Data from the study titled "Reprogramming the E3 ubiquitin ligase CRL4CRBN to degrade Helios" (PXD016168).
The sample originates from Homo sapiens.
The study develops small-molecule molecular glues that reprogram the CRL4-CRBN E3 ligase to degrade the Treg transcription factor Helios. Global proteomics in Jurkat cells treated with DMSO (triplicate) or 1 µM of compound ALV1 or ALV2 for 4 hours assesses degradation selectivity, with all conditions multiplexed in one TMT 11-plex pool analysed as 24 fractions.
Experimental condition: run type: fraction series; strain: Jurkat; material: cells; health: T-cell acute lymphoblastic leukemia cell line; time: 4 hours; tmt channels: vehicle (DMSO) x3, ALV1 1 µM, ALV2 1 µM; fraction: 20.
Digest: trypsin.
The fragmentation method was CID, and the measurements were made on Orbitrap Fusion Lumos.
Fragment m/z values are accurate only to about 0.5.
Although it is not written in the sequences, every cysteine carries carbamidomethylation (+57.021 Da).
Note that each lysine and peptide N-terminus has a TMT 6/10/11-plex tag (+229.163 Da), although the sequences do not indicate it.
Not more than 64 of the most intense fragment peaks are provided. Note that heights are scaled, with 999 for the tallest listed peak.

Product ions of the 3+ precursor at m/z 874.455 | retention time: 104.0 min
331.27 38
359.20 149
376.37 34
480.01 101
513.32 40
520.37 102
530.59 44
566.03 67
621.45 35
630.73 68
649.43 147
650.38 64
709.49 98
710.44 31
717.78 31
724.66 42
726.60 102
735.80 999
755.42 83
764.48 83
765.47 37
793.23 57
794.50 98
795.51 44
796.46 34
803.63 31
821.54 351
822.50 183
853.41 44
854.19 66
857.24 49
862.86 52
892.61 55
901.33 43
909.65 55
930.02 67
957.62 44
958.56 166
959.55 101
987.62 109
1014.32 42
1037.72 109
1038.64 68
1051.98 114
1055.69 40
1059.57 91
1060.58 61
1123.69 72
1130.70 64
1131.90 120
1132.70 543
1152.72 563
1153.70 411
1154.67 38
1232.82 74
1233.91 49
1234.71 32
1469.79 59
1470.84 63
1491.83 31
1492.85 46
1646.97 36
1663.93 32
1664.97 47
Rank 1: EPGPVSLQDPLEATHGDEGSK
Posterior probability: 99%
PTMs: only the fixed ones
Monoisotopic mass: 2620.3386 Da
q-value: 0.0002
Protein match: Isoform 6 of Spermatogenesis-associated protein 13 (SPATA13, Q96N96-6)
Residues: 512-532
Ions assigned:
331.27 a1
359.20 b1
376.37 y1
480.01 y7^2
513.32 b3
520.37 y3
621.45 y10-18^2
649.43 y4
650.38 y4 M+1
709.49 b5
710.44 b5 M+1
726.60 y12-18^2
735.80 y12^2
755.42 y20^3
764.48 y5
765.47 y5 M+1
793.23 y13^2
821.54 y6
822.50 y6 M+1
857.24 y14^2
909.65 b7
958.56 y7
959.55 y7 M+1
1037.72 b8
1038.64 b8 M+1
1051.98 b18^2
1059.57 y8
1060.58 y8 M+1
1130.70 y9
1131.90 y20^2
1152.72 b9
1153.70 b9 M+1
1469.79 y12
1470.84 y12 M+1
1491.83 b12
1646.97 b14-17
1663.93 b14